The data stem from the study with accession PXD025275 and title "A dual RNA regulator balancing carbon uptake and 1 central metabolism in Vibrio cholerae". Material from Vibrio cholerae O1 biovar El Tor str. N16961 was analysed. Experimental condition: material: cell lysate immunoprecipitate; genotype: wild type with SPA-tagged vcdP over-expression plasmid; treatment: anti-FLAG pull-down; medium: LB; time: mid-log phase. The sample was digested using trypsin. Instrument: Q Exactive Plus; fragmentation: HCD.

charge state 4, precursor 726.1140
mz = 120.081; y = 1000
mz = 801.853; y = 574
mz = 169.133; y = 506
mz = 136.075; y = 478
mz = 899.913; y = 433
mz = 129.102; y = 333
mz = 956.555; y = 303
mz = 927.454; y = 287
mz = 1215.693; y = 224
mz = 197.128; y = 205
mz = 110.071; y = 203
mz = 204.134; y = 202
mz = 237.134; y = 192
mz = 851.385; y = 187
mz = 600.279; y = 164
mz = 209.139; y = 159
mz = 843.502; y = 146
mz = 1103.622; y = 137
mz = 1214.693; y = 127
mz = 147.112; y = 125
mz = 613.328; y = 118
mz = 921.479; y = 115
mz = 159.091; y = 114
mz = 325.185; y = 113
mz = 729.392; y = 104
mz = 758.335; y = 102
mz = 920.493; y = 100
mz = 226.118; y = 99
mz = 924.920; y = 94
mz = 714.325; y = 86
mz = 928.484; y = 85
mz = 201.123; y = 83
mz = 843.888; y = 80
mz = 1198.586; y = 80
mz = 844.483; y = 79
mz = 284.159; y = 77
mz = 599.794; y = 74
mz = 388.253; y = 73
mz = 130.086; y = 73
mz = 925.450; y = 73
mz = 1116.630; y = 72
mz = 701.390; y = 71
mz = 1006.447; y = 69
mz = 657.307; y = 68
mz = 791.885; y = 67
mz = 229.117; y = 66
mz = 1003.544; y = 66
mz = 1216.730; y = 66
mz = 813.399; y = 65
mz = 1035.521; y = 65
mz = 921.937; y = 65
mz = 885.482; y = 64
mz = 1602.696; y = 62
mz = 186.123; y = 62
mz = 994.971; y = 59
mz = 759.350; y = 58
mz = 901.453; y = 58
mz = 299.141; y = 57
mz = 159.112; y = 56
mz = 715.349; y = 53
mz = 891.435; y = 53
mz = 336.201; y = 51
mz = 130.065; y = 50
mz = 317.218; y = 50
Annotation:
120.08,immonium F
129.10,y1-H2O
130.09,y1-NH3
136.08,immonium Y
147.11,y1
159.11,y3 2+
169.13,int(PV-CO)
186.12,y2-H2O
197.13,int(PV)
204.13,y2
226.12,int(PQ)
284.16,int(PVS)
317.22,y3
325.19,int(PQV)
388.25,y4
599.79,y10 2+
600.28,y16 3+
657.31,y11 2+
758.34,y13 2+
801.85,y14 2+
851.39,y15 2+
899.91,y16 2+
920.49,y8
925.45,b17-NH3 2+
956.56,b9
1035.52,y9
1103.62,b10
1198.59,y10
1602.70,y14
Best match: VKPQVYAGLFPVSSDDYDNFRDALGK (prob. 98%)
Molecular formula: C132H197N33O41
Monoisotopic mass: 2900.4345 Da
Precursor error: -2.6 ppm
Matched intensity: 63%
Protein: Elongation factor 4 (lepA, Q9KPB0)
Protein's organism: Vibrio cholerae
Order taken from the database: V1-L9, S14-D15, N19-D22